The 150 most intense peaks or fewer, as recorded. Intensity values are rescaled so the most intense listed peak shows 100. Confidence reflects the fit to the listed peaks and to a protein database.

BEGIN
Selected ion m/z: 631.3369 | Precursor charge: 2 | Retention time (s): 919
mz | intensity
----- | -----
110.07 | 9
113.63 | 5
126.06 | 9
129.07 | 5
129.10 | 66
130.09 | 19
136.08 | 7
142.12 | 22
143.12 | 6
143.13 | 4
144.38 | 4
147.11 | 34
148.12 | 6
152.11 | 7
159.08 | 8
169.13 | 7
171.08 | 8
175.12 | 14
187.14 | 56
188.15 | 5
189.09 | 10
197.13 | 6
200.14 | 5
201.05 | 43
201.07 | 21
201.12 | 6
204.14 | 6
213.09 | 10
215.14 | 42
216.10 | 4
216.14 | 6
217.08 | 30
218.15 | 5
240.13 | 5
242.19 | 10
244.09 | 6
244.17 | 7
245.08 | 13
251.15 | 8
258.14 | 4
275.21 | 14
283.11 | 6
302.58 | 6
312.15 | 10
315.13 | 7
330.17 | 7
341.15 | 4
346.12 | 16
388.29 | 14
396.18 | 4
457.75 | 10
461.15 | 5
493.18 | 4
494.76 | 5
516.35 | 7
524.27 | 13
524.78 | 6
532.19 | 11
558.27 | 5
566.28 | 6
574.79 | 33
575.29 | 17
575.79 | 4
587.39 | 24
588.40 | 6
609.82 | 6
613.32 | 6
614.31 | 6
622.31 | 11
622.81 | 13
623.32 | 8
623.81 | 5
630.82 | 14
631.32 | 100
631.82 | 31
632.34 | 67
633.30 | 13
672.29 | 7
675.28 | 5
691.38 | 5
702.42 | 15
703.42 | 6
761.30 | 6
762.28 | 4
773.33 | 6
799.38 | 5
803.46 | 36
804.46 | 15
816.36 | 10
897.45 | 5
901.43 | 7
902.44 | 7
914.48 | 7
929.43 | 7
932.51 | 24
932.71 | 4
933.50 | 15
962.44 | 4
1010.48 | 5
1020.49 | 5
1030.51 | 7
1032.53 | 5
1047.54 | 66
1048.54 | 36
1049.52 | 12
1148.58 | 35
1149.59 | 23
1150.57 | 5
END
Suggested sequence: ITDETDAQLKK
Reliability: firm, 99%
Mods: none | Elemental formula: C53H92N14O21 | Calculated monoisotopic mass: 1260.6561 Da | Mass error: +2.5 ppm | Cleavages seen: 10 of 10 | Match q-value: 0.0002 | Measured neutral mass: 1260.659 Da
What each peak is:
y1 147.11
y2 275.21
y3 388.29
y4 516.35
y5 587.39
y6 702.42
y7 803.46
y8 932.51
y9 1047.54
y9++ 524.27
y10 1148.58
y10++ 574.79
b2 215.14
b3 330.17
b6 675.28
y1-H2O 129.10
y1-NH3 130.09
y8-H2O++ 457.75
y9-NH3 1030.51
y10-NH3++ 566.28
b2-H2O 197.13
b3-H2O 312.15
a2 187.14
int. TD-CO 189.09
int. TD 217.08
int. LK 242.19
int. DE 245.08
int. DAQ 315.13
int. TDE 346.12
int. DETD 461.15
y1 iso1 148.12
a2 iso1 188.15
y10++ iso1 575.29
y10++ iso2 575.79
y6 iso1 703.42
y7 iso1 804.46
y9 iso1 1048.54
y10 iso1 1149.59

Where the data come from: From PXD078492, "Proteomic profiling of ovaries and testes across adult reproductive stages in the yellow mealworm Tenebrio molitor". organism=Tenebrio molitor. The study profiles the proteomes of adult yellow mealworm gonads to follow reproductive ageing. Ovaries and testes were taken from one eclosion cohort at 1, 20 and 50 days after eclosion: newly emerged adults, peak oviposition and post-peak. Gonad proteins digested to peptides; EASY-nLC 1200 with C18 trap and 15 cm analytical column, 120-min gradient, Q Exactive HF, data-dependent acquisition. Recorded for this sample: material: ovary; time: 1 days post-eclosion. The protein sample was treated with trypsin for digestion. Fragmentation: HCD; instrument: Q Exactive HF.